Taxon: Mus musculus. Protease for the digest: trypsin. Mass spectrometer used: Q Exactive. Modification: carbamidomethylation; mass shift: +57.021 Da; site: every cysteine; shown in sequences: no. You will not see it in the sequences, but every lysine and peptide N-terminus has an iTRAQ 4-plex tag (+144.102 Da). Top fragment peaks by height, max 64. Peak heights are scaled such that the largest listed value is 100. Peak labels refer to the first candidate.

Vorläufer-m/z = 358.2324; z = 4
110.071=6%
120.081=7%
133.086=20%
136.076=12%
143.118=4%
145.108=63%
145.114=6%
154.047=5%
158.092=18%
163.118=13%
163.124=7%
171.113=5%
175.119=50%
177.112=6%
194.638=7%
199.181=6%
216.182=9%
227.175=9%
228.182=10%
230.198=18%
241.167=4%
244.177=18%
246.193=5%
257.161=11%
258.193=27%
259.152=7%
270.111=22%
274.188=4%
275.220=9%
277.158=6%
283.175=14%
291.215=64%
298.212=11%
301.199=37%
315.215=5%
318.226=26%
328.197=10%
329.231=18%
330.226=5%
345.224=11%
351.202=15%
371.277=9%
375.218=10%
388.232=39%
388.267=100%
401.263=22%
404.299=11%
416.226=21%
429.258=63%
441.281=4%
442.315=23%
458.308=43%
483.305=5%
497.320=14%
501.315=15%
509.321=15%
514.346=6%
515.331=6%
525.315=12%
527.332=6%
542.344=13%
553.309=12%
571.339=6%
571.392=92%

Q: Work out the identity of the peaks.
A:
tag ion: 145.108
y2++: 194.638
a1+: 216.182
b1+: 244.177
y1-NH3+: 274.188
y1+: 291.215
b2+: 301.199
y2+: 388.267
a3+: 401.263
b3+: 429.258
int. LKD: 501.315
a4+: 514.346
b4-NH3+: 525.315
b4+: 542.344

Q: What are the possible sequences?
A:
* VGQLLKDPK (98%)

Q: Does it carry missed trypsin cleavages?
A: 1 in total, after K6.

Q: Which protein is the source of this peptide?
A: ATP synthase peripheral stalk subunit OSCP, mitochondrial (Atp5po, Q9DB20), residues 65 to 73.

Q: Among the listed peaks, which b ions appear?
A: b1, b2, b3 and b4.

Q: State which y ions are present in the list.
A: y1 and y2.